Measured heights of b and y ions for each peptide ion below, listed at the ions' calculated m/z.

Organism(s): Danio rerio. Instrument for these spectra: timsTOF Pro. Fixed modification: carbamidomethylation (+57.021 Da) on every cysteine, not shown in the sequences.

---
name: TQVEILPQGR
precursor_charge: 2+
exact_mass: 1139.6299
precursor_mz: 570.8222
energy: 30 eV
ions:
  230.114: 42  # b_2
  329.182: 45  # b_3
  360.199: 12  # y_3
  457.252: 55  # y_4
  458.225: 21  # b_4
  570.336: 62  # y_5
  571.309: 28  # b_5
  683.420: 44  # y_6
  684.393: 23  # b_6
  781.445: 7  # b_7
  812.462: 100  # y_7
  909.504: 27  # b_8
  911.531: 77  # y_8
  1039.589: 16  # y_9

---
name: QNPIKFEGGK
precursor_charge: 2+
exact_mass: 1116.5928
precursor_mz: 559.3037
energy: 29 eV
ions:
  243.109: 27  # b_2
  261.156: 12  # y_3
  340.162: 30  # b_3
  390.198: 56  # y_4
  537.267: 100  # y_5
  665.362: 61  # y_6
  728.409: 30  # b_6
  778.446: 22  # y_7
  857.452: 15  # b_7
  875.499: 50  # y_8
  971.495: 30  # b_9
  989.541: 6  # y_9

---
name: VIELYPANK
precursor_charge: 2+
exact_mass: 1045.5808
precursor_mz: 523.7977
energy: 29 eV
ions:
  213.160: 5  # b_2
  261.156: 12  # y_2
  332.193: 8  # y_3
  342.202: 5  # b_3
  429.246: 100  # y_4
  455.286: 1  # b_4
  592.309: 29  # y_5
  618.350: 1  # b_5
  705.393: 13  # y_6
  715.403: 7  # b_6
  834.436: 19  # y_7
  947.520: 7  # y_8

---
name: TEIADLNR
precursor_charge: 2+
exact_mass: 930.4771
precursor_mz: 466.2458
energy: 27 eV
ions:
  231.098: 44  # b_2
  289.162: 35  # y_2
  402.246: 50  # y_3
  415.219: 23  # b_4
  517.273: 100  # y_4
  588.310: 44  # y_5
  701.394: 27  # y_6
  830.437: 38  # y_7

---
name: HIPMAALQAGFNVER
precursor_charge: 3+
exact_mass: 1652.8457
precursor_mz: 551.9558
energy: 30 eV
ions:
  240.125: 13  # b_4^2
  251.150: 32  # b_2
  304.162: 30  # y_2
  367.705: 37  # b_7^2
  403.230: 33  # y_3
  479.243: 16  # b_4
  517.273: 35  # y_4
  517.275: 20  # y_9^2
  550.281: 34  # b_5
  621.318: 100  # b_6
  664.341: 15  # y_5
  721.363: 39  # y_6
  734.402: 24  # b_7
  792.400: 53  # y_7
  862.460: 16  # b_8
  920.458: 32  # y_8
  1033.542: 14  # y_9
  1175.617: 19  # y_11

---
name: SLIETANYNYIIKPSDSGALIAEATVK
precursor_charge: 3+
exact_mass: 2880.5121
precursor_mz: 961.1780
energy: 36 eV
ions:
  246.181: 8  # y_2
  314.207: 96  # b_3
  347.229: 23  # y_3
  418.266: 18  # y_4
  443.250: 100  # b_4
  458.279: 7  # y_9^2
  544.298: 46  # b_5
  547.309: 36  # y_5
  615.335: 23  # b_6
  618.346: 52  # y_6
  679.862: 73  # y_14^2
  729.378: 53  # b_7
  731.430: 46  # y_7
  743.909: 17  # y_15^2
  762.409: 29  # b_13^2
  800.451: 32  # y_16^2
  844.514: 30  # y_8
  854.451: 29  # b_15^2
  856.993: 41  # y_17^2
  892.441: 46  # b_8
  911.965: 32  # b_16^2
  915.551: 20  # y_9
  938.525: 33  # y_18^2
  955.481: 48  # b_17^2
  972.572: 8  # y_10
  995.546: 70  # y_19^2
  1006.484: 43  # b_9
  1059.604: 15  # y_11
  1076.052: 17  # b_20^2
  1077.078: 97  # y_20^2
  1132.594: 21  # b_21^2
  1134.099: 64  # y_21^2
  1169.547: 16  # b_10
  1169.618: 61  # y_22^2
  1174.631: 16  # y_12
  1220.142: 49  # y_23^2
  1261.663: 35  # y_13
  1282.631: 21  # b_11
  1284.663: 28  # y_24^2
  1341.205: 9  # y_25^2
  1358.716: 21  # y_14
  1395.715: 9  # b_12
  1486.811: 15  # y_15

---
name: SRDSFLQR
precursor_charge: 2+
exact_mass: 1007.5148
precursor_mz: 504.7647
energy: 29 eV
ions:
  244.140: 49  # b_2
  303.178: 59  # y_2
  359.167: 8  # b_3
  416.262: 7  # y_3
  446.199: 100  # b_4
  563.330: 80  # y_4
  593.268: 85  # b_5
  650.362: 29  # y_5
  706.352: 16  # b_6
  765.389: 66  # y_6
  834.410: 13  # b_7

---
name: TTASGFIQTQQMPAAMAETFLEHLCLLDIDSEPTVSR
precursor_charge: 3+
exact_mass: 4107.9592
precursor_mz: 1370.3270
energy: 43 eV
ions:
  262.151: 48  # y_2
  559.320: 68  # y_5
  678.346: 75  # b_7
  775.394: 66  # y_7
  806.404: 16  # b_8
  907.452: 100  # b_9
  1035.510: 21  # b_10
  1118.532: 36  # y_10
  1231.616: 50  # y_11

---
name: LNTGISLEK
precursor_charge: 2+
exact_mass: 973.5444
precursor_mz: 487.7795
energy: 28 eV
ions:
  276.155: 65  # y_2
  386.203: 79  # b_4
  389.239: 84  # y_3
  476.271: 100  # y_4
  586.320: 21  # b_6
  589.356: 19  # y_5
  646.377: 98  # y_6
  699.404: 61  # b_7
  747.425: 46  # y_7
  861.468: 39  # y_8

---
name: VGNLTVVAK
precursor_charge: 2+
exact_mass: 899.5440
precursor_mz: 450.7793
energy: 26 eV
ions:
  218.150: 65  # y_2
  271.140: 85  # b_3
  416.287: 40  # y_4
  485.272: 60  # b_5
  517.334: 95  # y_5
  630.419: 73  # y_6
  744.461: 73  # y_7
  801.483: 100  # y_8

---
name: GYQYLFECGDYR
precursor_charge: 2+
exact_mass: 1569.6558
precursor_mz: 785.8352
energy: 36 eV
ions:
  221.092: 12  # b_2
  338.182: 97  # y_2
  349.151: 100  # b_3
  453.209: 38  # y_3
  510.231: 20  # y_4
  512.214: 30  # b_4
  625.298: 4  # b_5
  670.261: 5  # y_5
  772.366: 24  # b_6
  799.304: 52  # y_6
  901.409: 15  # b_7
  946.372: 24  # y_7
  1059.456: 11  # y_8
  1222.520: 12  # y_9